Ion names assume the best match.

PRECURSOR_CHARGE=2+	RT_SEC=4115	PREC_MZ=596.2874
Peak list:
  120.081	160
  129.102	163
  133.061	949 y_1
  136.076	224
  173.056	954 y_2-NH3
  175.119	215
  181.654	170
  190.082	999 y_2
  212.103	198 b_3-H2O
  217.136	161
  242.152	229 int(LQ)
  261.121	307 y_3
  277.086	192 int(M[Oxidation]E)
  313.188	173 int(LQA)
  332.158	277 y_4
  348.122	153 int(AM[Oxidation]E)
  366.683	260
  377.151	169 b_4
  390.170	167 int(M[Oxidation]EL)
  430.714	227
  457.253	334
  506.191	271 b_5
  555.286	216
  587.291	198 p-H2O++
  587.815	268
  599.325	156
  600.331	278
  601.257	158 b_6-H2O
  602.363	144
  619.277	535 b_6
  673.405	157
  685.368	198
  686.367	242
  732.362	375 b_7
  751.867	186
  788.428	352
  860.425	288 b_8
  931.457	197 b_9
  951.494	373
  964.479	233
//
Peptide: ASAM[Oxidation]ELLQAAGN [99%]
Chemical formula: C48H82N14O19S
Mass error: +0.1 ppm
Share of listed intensity explained: 59%
Protein's organism: Mycobacterium tuberculosis
Neutral mass: 1190.560 Da

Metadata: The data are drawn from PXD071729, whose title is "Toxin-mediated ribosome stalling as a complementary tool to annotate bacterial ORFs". Taxonomy: Mycobacterium tuberculosis H37Rv. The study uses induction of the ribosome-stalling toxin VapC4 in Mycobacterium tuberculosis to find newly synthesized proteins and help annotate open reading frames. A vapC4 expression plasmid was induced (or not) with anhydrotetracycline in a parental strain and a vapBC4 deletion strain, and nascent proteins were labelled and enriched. Digested with trypsin. Spectrometer: Orbitrap Eclipse.